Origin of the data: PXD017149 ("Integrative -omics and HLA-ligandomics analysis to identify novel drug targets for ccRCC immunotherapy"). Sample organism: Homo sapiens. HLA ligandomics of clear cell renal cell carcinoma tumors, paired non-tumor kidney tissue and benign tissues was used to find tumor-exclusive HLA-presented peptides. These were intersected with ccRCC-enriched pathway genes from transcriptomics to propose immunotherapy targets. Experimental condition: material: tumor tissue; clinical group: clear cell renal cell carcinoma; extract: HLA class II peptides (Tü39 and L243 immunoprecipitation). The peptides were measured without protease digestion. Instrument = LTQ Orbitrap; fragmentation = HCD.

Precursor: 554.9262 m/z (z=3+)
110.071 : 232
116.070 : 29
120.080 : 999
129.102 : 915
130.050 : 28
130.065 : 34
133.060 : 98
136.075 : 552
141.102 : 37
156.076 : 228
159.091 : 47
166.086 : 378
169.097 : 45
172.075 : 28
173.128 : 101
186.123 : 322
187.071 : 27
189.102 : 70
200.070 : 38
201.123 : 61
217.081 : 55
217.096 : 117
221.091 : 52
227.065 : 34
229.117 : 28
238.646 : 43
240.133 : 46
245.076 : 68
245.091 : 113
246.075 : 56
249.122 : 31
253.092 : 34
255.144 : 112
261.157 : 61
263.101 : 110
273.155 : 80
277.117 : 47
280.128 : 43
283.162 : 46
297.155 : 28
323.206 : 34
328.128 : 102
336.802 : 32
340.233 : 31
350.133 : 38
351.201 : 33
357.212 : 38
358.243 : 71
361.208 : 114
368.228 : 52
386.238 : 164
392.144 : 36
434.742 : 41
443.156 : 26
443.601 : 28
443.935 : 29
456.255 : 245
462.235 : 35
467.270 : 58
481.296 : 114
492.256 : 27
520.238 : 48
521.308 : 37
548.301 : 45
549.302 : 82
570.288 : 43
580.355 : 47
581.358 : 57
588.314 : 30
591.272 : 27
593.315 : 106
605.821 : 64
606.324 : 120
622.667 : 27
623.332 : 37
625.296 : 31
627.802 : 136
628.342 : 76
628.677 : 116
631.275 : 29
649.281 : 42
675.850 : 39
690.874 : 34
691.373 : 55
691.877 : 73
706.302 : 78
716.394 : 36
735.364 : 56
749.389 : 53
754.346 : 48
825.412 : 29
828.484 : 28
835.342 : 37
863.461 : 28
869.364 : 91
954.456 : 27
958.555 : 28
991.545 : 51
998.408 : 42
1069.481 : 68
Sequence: GKSIYGEKFEDENF - secure, 99%
Modified residues: none | Matched intensity: 41% | Backbone bonds with an ion: 11 of 13 | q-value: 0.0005 | Source protein: Peptidyl-prolyl cis-trans isomerase A (PPIA, P62937) | Species: Homo sapiens | Neutral mass: 1661.757 Da | Residues the ladder does not order: G1-K2, F9-E10
Annotated peaks:
166.086  y1
280.128  y2
186.123  b2
273.155  b3
386.238  b4
549.302  b5
606.324  b6
735.364  b7
863.461  b8
570.288  b10(2+)
627.802  b11(2+)
263.101  y2-17
392.144  y3-17
169.097  b2-17
255.144  b3-18
368.228  b4-18
588.314  b6-18
358.243  a4
521.308  a5
350.133  YGE internal
462.235  GEKF internal
520.238  KFED internal
120.080  F immonium
136.075  Y immonium